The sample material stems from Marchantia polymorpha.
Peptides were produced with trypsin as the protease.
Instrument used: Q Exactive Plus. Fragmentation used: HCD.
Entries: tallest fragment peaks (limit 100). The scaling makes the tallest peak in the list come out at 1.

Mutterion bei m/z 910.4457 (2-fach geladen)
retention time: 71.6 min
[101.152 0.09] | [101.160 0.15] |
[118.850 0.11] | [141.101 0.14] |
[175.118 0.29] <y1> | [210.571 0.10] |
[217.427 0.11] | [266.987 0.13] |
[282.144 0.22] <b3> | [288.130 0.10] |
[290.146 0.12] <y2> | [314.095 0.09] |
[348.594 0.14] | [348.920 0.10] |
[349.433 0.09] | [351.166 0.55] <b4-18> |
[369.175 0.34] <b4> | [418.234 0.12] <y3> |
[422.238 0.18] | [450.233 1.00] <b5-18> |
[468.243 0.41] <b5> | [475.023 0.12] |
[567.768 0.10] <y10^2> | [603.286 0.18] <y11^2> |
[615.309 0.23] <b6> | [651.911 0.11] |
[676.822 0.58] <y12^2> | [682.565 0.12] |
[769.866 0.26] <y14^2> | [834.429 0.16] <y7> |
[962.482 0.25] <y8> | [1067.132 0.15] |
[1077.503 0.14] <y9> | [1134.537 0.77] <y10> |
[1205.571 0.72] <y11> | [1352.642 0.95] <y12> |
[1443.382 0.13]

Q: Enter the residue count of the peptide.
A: 17 residues long.

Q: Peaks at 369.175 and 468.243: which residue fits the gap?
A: Gap: 99.068 | Match: valine (V) | Residue mass: 99.068

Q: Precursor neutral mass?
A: It comes to 1818.877 Da, via (m/z − 1.00728) × 2.

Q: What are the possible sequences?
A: (-17.03)-QAVSVFAGDQSSEIKDR
Certainty: firm, 99%
Also possible: none close

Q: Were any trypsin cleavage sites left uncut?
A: The chain stayed uncut after K15, which makes 1.

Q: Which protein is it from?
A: Beta-adaptin-like protein (AXG93_669s1180, A0A176WAC2), residues 596 to 612; it is shared, with other genes numbering 1.

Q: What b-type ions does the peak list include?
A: b3, b4, b5 and b6.